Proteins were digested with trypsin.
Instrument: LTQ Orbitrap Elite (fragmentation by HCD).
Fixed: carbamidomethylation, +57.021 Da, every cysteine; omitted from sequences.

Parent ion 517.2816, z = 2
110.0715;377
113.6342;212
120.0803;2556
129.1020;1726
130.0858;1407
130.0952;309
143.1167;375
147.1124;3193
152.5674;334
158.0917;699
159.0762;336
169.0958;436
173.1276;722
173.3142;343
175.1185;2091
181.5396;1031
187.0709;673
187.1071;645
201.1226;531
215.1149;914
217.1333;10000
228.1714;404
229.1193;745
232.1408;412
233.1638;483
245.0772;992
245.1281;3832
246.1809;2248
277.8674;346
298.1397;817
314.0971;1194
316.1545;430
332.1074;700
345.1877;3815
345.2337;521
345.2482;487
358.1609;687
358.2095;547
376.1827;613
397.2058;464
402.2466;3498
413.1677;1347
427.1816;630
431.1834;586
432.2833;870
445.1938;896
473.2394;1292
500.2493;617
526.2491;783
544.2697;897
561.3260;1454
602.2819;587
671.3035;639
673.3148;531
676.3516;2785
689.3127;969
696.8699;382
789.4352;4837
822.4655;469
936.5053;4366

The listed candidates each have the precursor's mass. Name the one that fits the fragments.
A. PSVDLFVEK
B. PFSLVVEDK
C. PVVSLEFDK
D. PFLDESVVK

Option D.

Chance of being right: 99%
Fragment annotation: immonium F = 120.0803, y1-H2O = 129.1020, y1-NH3 = 130.0858, y1 = 147.1124, internal SV-H2O = 169.0958, internal SV = 187.1071, internal LD-CO = 201.1226, a2 = 217.1333, y2-H2O = 228.1714, internal LD = 229.1193, internal DE = 245.0772, b2 = 245.1281, y2 = 246.1809, internal DES-H2O = 314.0971, internal DES = 332.1074, y3 = 345.2482, internal LDE = 358.1609, b3 = 358.2095, y4 = 432.2833, internal LDES = 445.1938, b4 = 473.2394, y5 = 561.3260, b5 = 602.2819, b6-H2O = 671.3035, y6 = 676.3516, b6 = 689.3127, y7 = 789.4352, y8 = 936.5053